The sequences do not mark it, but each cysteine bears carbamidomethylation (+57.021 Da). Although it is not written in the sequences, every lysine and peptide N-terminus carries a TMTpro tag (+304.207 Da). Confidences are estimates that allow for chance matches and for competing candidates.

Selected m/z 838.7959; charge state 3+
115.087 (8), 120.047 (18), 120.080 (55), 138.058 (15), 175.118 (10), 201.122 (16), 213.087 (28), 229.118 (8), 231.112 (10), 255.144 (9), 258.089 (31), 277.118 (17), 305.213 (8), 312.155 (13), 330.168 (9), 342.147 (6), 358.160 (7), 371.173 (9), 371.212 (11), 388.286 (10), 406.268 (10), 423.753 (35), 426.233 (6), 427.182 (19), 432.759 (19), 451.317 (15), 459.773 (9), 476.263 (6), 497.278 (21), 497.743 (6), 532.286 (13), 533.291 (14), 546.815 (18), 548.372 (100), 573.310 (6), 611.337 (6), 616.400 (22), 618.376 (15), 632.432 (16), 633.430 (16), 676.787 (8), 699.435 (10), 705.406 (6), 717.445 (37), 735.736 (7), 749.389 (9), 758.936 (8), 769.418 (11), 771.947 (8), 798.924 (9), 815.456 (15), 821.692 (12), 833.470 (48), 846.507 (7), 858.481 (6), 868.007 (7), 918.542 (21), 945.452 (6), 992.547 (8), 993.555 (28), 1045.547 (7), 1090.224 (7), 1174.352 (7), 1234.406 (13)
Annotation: y1 +K at 451.317, y2 +P at 548.372, y5 +PCI at 918.542, y5++ at 459.773, b1 +T at 406.268, b3 +PI at 616.400, b4 +T at 717.445, b6 +FE at 993.555, b4-H2O at 699.435, b5-H2O at 846.507, internal EVE at 358.160, internal PCI at 371.173, F immonium at 120.080, intact tag at 305.213
Peptide call: TPITFEVEEFVPCIPK
Confidence: 0.90
PTMs: only the fixed ones
Calculated mass: 2513.3737 Da
Precursor error: -3.1 ppm
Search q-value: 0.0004
Observed mass: 2513.366 Da

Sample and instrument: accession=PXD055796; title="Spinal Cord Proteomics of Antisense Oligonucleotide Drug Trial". Sample species: Homo sapiens. Recorded for this sample: run type: fraction series; material: spinal cord tissue; extract: high-pH reversed-phase peptide fraction; fraction: 05. Enzyme: trypsin. MS/MS on Orbitrap Astral, fragmentation by HCD.